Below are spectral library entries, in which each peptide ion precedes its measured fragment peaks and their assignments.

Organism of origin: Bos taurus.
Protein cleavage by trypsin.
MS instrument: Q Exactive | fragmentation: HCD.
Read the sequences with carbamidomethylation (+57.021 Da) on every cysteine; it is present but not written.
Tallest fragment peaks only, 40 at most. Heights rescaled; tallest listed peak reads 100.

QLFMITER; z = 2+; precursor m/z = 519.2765
{145.097, 37} {147.114, 23} {149.045, 26} {155.081, 8} {166.086, 8} {167.055, 10} {173.092, 29} {175.120, 24}[y1]
{185.164, 9} {187.144, 8} {196.144, 18} {197.128, 14} {199.180, 7} {205.098, 8} {214.155, 18}[a2] {215.139, 6}
{224.138, 14}[b2-H2O] {242.150, 10}[b2] {270.109, 6} {281.052, 33} {299.062, 100} {303.974, 14} {344.975, 22} {359.027, 12}
{372.192, 17}[b3-NH3] {405.210, 26}[y3] {415.037, 31} {434.258, 9} {475.265, 8} {501.259, 10} {502.247, 7}[b4-H2O] {510.271, 44}[parent-H2O^2+]
{547.345, 13} {649.332, 34}[y5] {650.344, 8} {660.418, 10} {699.381, 7} {717.450, 33} {796.405, 67}[y6] {864.518, 44}
Probability correct: 98%